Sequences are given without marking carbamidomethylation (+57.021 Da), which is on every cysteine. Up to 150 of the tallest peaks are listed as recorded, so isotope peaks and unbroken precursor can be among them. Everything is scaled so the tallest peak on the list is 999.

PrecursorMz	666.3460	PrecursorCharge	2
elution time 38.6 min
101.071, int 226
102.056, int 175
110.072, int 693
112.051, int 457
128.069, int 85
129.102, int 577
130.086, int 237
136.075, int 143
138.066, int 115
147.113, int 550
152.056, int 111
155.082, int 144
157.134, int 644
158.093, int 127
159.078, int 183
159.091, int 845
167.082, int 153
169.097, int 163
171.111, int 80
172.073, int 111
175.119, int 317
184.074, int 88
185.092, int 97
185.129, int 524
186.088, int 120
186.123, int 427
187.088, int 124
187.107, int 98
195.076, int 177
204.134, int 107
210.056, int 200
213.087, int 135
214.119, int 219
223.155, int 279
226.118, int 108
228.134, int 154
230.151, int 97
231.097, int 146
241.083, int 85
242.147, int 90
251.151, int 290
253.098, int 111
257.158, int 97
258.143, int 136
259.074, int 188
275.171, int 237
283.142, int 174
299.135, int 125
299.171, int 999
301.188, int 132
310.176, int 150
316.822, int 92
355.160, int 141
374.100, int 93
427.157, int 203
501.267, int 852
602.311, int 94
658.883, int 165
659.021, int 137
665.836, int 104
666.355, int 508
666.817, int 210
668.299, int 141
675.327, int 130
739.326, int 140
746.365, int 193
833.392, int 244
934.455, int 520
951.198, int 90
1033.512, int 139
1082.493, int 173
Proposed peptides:
1. AINVTSSGTPEQK - 0.99
Calculated monoisotopic mass: 1330.6729 Da | Error: +3.4 ppm | Share of listed intensity explained: 40% | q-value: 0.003 | Organism: Caenorhabditis elegans | Observed mass: 1330.677 Da | Order taken from the database: A1-I2, S7-G8, P10-E11
Interpreted peaks:
101.071 imm(Q)
102.056 imm(E)
129.102 y1-H2O
130.086 y1-NH3
147.113 y1
157.134 a2
185.129 b2
257.158 y2-H2O
258.143 y2-NH3
275.171 y2
299.171 b3
355.160 int(PEQ)
501.267 y4
602.311 y5
746.365 y7
833.392 y8
934.455 y9
1033.512 y10

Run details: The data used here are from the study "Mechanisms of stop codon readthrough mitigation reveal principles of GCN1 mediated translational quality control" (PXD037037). Species in the dataset: Caenorhabditis elegans and Homo sapiens. The proteins had been digested by trypsin. Recorded with HCD fragmentation (instrument: Q Exactive HF).